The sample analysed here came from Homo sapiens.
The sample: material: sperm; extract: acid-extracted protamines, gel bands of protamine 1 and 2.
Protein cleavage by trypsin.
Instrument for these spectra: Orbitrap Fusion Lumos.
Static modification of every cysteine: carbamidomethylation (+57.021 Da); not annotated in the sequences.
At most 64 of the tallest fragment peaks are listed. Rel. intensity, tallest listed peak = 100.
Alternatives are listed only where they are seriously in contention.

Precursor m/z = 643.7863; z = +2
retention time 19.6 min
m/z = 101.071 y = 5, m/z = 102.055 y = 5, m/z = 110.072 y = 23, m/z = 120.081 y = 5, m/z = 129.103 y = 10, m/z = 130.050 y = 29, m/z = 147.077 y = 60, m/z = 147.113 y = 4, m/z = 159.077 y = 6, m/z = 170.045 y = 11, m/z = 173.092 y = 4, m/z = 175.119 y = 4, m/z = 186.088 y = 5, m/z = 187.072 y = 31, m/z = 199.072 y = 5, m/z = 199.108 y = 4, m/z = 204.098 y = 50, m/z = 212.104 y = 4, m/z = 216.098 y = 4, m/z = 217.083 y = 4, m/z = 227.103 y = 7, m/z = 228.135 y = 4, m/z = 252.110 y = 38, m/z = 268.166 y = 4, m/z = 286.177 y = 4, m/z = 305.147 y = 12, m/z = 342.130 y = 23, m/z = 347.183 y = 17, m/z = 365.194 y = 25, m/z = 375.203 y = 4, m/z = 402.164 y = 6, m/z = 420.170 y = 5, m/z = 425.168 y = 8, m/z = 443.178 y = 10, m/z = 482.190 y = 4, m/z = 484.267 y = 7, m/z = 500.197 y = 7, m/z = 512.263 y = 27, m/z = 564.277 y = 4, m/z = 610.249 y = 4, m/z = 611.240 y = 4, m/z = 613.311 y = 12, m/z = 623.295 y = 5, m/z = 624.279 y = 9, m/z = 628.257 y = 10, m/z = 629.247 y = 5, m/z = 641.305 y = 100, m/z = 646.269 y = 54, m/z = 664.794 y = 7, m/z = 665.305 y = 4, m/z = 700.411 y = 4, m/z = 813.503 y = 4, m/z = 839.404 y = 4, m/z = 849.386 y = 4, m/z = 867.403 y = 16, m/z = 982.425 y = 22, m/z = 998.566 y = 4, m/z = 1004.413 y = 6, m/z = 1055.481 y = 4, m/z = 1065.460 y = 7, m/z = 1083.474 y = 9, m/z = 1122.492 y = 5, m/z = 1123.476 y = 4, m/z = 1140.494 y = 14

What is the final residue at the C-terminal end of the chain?
Glutamine, Q.

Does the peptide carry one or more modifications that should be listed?
No, none.

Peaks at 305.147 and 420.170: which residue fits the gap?
Gap: 115.023 | Match: aspartate (D) | Residue mass: 115.027

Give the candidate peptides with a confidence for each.
  HNLFEPEDTGQ, 99%

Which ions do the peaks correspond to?
Q immonium 101.07; E immonium 102.06; H immonium 110.07; F immonium 120.08; y1-17 130.05; y1 147.08; internal TG 159.08; y2-18 186.09; y2-17 187.07; internal DT-18 199.07; internal EP-28 199.11; y2 204.10; internal DT 217.08; internal EP 227.10; internal NL 228.14; b2 252.11; y3 305.15; internal PED 342.13; b3-18 347.18; b3 365.19; internal NLF 375.20; y4-18 402.16; y4 420.17; internal PEDT 443.18; a4 484.27; internal PEDTG 500.20; b4 512.26; a5 613.31; b5-18 623.30; b5-17 624.28; y6-18 628.26; y6-17 629.25; b5 641.31; y6 646.27; a7 839.40; b7-18 849.39; b7 867.40; b8 982.43; a9 1055.48; b9-18 1065.46; b9 1083.47; b10-18 1122.49; b10-17 1123.48; b10 1140.49

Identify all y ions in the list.
y1, y2, y3, y4 and y6.

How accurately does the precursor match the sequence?
Using the theoretical m/z of 643.7860, one obtains an error of +0.4 ppm.

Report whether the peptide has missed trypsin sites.
There are none.

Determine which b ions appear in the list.
b2, b3, b4, b5, b7, b8, b9 and b10.